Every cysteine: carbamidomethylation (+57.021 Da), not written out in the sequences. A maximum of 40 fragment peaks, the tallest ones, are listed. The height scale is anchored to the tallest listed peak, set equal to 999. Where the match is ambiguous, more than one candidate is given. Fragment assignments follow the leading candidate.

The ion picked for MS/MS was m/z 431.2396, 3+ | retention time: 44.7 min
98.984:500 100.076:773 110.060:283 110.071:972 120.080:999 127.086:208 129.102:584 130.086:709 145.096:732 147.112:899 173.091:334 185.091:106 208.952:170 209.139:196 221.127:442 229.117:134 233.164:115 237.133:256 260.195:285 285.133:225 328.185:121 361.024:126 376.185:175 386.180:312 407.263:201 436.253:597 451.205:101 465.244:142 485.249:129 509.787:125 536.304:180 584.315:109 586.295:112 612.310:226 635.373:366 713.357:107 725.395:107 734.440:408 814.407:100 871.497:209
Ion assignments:
mz,ion
120.08,imm F
110.07,imm H
147.11,y1
145.10,a2
130.09,y1-17
436.25,y7(2+)
129.10,y1-18
734.44,y6
635.37,y5
173.09,b2
386.18,internal TFH
260.20,y2
237.13,internal HV
285.13,internal FH
871.50,y7
407.26,y3
209.14,internal HV-28
536.30,y4
376.19,internal VEF
465.24,internal HVVE
229.12,internal VE
485.25,internal TFHV
509.79,y8(2+)
328.19,internal VVE
Peptide call: ATTFHVVEFIK (prob. 99%)
Modified residues: none
Chemical formula: C62H94N14O16
Calculated mass: 1290.6972 Da
Mass error: -0.2 ppm
Share of listed intensity explained: 72%
Bond coverage: 9 of 10
Measured neutral mass: 1290.697 Da

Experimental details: Organism(s): Phaeodactylum tricornutum. Experimental condition: material: cells. enzyme=trypsin. The spectra were recorded on Q Exactive Plus.